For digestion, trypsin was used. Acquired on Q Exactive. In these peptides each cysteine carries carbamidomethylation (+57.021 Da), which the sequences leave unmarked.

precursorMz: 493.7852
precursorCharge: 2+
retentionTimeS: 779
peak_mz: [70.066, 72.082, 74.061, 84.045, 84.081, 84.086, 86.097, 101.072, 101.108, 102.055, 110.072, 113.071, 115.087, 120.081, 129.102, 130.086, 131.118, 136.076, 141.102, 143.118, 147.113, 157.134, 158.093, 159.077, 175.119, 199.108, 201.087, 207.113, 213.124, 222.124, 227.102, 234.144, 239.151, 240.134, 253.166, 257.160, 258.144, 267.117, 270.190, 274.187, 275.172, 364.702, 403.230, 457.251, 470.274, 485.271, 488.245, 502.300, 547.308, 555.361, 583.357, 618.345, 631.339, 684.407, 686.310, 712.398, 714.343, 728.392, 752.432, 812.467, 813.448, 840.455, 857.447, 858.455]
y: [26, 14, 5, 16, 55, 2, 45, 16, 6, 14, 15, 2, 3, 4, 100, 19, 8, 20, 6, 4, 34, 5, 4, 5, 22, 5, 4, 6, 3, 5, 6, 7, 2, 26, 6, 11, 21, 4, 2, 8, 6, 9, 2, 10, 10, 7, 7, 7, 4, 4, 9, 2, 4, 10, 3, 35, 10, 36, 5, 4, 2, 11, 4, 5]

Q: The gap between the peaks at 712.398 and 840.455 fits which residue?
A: Gap 128.057: glutamine (Q), residue mass 128.059.

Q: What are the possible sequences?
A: LRAELEQK
How sure: highly likely

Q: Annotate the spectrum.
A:
immonium E-18 84.045
immonium K-17 84.081
immonium L/I 86.097
immonium Q 101.072
immonium K 101.108
immonium E 102.055
y1-18 129.102
y1-17 130.086
y1 147.113
b2-17 253.166
y2-18 257.160
y2-17 258.144
b2 270.190
y2 275.172
b4 470.274
precursor-17^2 485.271
a5 555.361
b5 583.357
a6 684.407
b6 712.398
a7 812.467
b7 840.455

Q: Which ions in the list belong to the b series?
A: b2, b4, b5, b6 and b7.